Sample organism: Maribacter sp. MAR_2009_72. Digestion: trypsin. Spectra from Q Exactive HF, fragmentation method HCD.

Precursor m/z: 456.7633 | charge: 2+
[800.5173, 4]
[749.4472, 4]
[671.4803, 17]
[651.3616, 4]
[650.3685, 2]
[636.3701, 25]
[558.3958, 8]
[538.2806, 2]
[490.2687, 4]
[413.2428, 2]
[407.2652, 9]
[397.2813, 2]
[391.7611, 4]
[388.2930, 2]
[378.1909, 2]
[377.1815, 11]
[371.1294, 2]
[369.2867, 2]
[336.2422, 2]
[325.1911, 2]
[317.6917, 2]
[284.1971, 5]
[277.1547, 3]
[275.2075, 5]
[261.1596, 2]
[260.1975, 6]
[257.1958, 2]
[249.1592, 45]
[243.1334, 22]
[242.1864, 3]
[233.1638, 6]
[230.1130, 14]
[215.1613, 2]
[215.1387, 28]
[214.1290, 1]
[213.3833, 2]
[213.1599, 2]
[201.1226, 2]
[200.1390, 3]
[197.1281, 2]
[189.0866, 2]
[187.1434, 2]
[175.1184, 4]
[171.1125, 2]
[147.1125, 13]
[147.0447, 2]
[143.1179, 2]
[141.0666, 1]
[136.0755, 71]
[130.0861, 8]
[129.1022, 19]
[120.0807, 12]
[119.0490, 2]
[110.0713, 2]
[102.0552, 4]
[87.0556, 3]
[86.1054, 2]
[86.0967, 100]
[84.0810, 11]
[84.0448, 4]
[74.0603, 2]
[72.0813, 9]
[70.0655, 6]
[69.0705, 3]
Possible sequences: {"YITQFLK": 0.99}
PTMs: none | Theoretical neutral mass: 911.5117 Da | Matched intensity: 73% | Cleavages seen: 4 of 6 | Order taken from the database: Y1-I2, T3-Q4
Interpreted peaks: 86.0967 imm L/I; 136.0755 imm Y; 249.1592 a2; 215.1387 IT internal; 636.3701 y5; 129.1022 y1-H2O; 230.1130 TQ internal; 147.1125 y1; 120.0807 imm F; 84.0810 imm K-NH3; 377.1815 TQF internal; 407.2652 y3; 130.0861 y1-NH3; 260.1975 y2; 233.1638 FL-CO internal; 84.0448 imm Q-NH3; 490.2687 ITQF internal; 277.1547 b2; 242.1864 y2-H2O; 187.1434 IT-CO internal; 197.1281 IT-H2O internal; 74.0603 imm T; 261.1596 FL internal